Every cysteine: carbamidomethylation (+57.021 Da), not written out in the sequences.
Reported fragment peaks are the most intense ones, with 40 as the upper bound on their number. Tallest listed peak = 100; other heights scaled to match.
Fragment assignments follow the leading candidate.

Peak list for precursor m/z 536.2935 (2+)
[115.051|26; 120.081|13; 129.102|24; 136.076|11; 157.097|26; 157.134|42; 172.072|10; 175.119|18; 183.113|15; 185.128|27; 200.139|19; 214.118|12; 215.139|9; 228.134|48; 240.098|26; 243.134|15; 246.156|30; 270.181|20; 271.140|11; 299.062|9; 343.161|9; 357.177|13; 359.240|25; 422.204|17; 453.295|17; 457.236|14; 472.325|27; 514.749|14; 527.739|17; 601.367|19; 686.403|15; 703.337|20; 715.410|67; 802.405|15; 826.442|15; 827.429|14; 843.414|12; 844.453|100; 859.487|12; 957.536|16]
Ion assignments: 175.12 -> y1; 246.16 -> y2; 359.24 -> y3; 472.33 -> y4; 601.37 -> y5; 715.41 -> y6; 844.45 -> y7; 957.54 -> y8; 115.05 -> b1; 228.13 -> b2; 357.18 -> b3; 827.43 -> y7-NH3; 200.14 -> a2; 157.13 -> int LA-CO; 185.13 -> int LA; 215.14 -> int IE-CO; 243.13 -> int IE
Call: [Carbamyl]-AIENELLAR (prob. 99%)
Mods: carbamylation on the N-terminus
Molecular formula: C45H78N14O16
Calculated mass: 1070.5720 Da
Bonds covered: 8 of 8
Protein match: Glutathione synthetase (GSS, P48637)
Residues: 222-230
Observed mass: 1070.572 Da

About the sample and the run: The sample analysed here came from Homo sapiens. Recorded for this sample: material: cells; strain: 143B.TK- and its rho0 derivative (mixed); method: SILAC labelling, Q Exactive; silac mix: rho0 cells versus parental 143B.TK- cells. The sample was digested using trypsin. Ions fragmented via HCD.